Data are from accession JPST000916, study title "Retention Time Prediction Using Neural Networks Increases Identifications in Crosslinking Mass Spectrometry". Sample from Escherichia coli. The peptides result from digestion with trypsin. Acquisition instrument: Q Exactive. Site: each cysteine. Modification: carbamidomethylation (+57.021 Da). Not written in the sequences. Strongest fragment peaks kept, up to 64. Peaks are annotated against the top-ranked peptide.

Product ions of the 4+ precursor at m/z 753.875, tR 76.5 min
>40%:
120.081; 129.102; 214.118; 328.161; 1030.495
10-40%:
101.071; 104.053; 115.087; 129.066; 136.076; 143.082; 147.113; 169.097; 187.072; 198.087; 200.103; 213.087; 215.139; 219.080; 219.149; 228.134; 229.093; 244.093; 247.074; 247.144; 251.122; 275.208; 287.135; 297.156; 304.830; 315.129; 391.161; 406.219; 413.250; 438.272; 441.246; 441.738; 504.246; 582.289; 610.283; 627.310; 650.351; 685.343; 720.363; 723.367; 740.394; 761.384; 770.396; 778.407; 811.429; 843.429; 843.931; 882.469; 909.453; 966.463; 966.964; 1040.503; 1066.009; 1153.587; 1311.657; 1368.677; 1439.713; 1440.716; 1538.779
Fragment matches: imm. Q at 101.071 | imm. M at 104.053 | int. AA-CO at 115.087 | imm. F at 120.081 | int. AG at 129.066 | y1-H2O at 129.102 | imm. Y at 136.076 | int. AA at 143.082 | y1 at 147.113 | int. GE at 187.072 | int. AAG at 200.103 | int. PD at 213.087 | b2 at 214.118 | int. DM-CO at 219.080 | int. FV-CO at 219.149 | int. NI at 228.134 | int. NN at 229.093 | int. DQ at 244.093 | int. DM at 247.074 | int. FV at 247.144 | y2 at 275.208 | int. AGSA at 287.135 | int. AGAD at 315.129 | b3 at 328.161 | int. FDQ at 391.161 | a4 at 413.250 | y3 at 438.272 | b4 at 441.246 | int. IFDQ at 504.246 | b6-NH3 at 610.283 | b6 at 627.310 | y5 at 650.351 | y13^2 at 720.363 | b7-NH3 at 723.367 | b7 at 740.394 | y6-NH3 at 761.384 | y6 at 778.407 | b8 at 811.429 | y15^2 at 843.429 | y15^2 iso1 at 843.931 | b9 at 882.469 | y17^2 at 966.463 | y17^2 iso1 at 966.964 | y19^2 at 1030.495 | y8 at 1040.503 | y20^2 at 1066.009 | y9 at 1153.587 | y11 at 1311.657 | y12 at 1368.677 | y13 at 1439.713 | y13 iso1 at 1440.716 | y14 at 1538.779
Top candidate: VNNIGEIAAAGADMFVAGSAIFDQPDYKK, 0.99
Molecular formula: C134H206N34O43S | Theoretical neutral mass: 3011.4699 Da | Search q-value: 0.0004 | Protein: Ribulose-phosphate 3-epimerase (rpe, P0AG09) | Residues: 182-210 | Organism: Escherichia coli